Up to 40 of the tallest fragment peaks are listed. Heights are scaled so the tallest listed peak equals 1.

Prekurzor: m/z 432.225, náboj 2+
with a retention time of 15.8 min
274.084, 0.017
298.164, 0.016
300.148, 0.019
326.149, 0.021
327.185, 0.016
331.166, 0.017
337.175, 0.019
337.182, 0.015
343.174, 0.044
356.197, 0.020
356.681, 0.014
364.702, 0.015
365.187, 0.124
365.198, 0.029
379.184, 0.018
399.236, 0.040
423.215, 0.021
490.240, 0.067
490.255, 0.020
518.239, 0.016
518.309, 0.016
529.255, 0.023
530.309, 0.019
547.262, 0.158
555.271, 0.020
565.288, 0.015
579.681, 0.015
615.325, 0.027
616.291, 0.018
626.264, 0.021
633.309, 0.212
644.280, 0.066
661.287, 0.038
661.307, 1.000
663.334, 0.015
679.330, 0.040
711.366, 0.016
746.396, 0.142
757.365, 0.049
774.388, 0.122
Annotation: b3-NH3 326.149 | b3 343.174 | b7-NH3++ 379.184 | precursor-H2O++ 423.215 | b4 490.240 | b5-H2O 529.255 | b5 547.262 | a6 633.309 | b6-NH3 644.280 | b6 661.307 | a7 746.396 | b7-NH3 757.365 | b7 774.388
Top hit: GREFGNLA (confidence 98%)
Chemical formula: C37H58N12O12; Theoretical neutral mass: 862.4297 Da; Intensity explained: 75%; Bond coverage: 5 of 7; Source protein: Cytochrome b-c1 complex subunit 8 (Uqcrq, Q9CQ69); Residues: 2-9; Observed mass: 862.435 Da; Stretches of unproven order: G1-E3

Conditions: This sample is of Mus musculus origin. Experimental condition: material: liver; extract: endogenous peptide extract. Note that the peptides were measured with no protease digestion. Instrument | timsTOF HT.